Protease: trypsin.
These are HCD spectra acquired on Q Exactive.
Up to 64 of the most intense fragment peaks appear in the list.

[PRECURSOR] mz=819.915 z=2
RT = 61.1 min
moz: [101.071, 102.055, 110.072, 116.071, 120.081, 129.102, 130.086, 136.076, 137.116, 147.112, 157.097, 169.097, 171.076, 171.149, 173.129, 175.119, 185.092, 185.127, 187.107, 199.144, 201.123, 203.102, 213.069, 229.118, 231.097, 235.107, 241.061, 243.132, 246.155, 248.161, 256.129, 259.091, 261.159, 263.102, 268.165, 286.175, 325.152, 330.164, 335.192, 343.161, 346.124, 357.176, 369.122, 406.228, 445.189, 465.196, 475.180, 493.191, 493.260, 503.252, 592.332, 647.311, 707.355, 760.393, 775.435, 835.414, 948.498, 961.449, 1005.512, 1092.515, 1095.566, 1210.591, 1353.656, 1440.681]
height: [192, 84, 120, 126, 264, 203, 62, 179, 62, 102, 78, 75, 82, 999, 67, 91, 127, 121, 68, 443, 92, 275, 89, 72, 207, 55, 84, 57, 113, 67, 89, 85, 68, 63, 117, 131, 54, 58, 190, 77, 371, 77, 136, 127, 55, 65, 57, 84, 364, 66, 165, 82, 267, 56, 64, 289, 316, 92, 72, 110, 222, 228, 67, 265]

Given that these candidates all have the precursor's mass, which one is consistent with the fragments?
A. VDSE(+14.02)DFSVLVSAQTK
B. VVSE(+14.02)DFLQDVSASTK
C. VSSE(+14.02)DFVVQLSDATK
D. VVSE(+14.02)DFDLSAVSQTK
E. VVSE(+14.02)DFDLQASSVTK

Chosen: B (VVSE(+14.02)DFLQDVSASTK). The b and y ions that match come to 3 for A, 15 for B, 3 for C, 9 for D and 10 for E.

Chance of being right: 90%
Fragment assignments: 147.112 -> y1, 248.161 -> y2, 335.192 -> y3, 406.228 -> y4, 493.260 -> y5, 592.332 -> y6, 707.355 -> y7, 835.414 -> y8, 948.498 -> y9, 1095.566 -> y10, 1210.591 -> y11, 1353.656 -> y12, 1440.681 -> y13, 199.144 -> b2, 286.175 -> b3, 129.102 -> y1-H2O, 130.086 -> y1-NH3, 268.165 -> b3-H2O, 171.149 -> a2, 169.097 -> int VS-H2O, 187.107 -> int VS, 203.102 -> int SE(+14.02)-CO, 231.097 -> int SE(+14.02), 235.107 -> int DF-CO, 259.091 -> int E(+14.02)D, 261.159 -> int FL, 263.102 -> int DF, 330.164 -> int VSE(+14.02), 343.161 -> int QDV, 346.124 -> int SE(+14.02)D, 357.176 -> int LQD, 445.189 -> int VSE(+14.02)D, 493.191 -> int SE(+14.02)DF, 101.071 -> Imm-Q, 120.081 -> Imm-F